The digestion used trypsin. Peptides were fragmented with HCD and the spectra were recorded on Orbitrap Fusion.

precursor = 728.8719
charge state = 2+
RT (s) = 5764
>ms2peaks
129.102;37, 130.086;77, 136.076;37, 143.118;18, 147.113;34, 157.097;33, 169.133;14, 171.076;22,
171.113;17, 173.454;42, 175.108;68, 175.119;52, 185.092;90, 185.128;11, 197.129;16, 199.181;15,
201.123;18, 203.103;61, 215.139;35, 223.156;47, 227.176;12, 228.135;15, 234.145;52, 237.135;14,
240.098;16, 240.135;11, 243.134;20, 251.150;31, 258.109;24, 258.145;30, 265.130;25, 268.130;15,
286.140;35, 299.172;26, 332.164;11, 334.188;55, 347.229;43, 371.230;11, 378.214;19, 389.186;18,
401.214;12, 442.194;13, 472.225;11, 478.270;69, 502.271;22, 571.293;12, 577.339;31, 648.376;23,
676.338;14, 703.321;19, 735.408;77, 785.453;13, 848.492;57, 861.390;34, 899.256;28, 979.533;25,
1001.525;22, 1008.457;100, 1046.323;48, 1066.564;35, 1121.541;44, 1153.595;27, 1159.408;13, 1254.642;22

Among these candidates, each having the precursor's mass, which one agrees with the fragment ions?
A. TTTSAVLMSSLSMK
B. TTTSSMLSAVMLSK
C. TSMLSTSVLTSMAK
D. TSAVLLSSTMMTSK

Choice B (TTTSSMLSAVMLSK).

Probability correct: 0.99
Peak identities: y1-18 (129.102) | y1-17 (130.086) | internal-AV-28 (143.118) | y1 (147.113) | internal-AV (171.113) | a2 (175.108) | b2-18 (185.092) | internal-LS (201.123) | b2 (203.103) | y2 (234.145) | internal-SAV-18 (240.135) | internal-SAV (258.145) | b3-18 (286.140) | internal-SML (332.164) | y3 (347.229) | internal-LSAV (371.230) | internal-SAVM (389.186) | y4 (478.270) | y5 (577.339) | y6 (648.376) | y7 (735.408) | y8 (848.492) | y9 (979.533) | y10 (1066.564) | y11 (1153.595) | y12 (1254.642)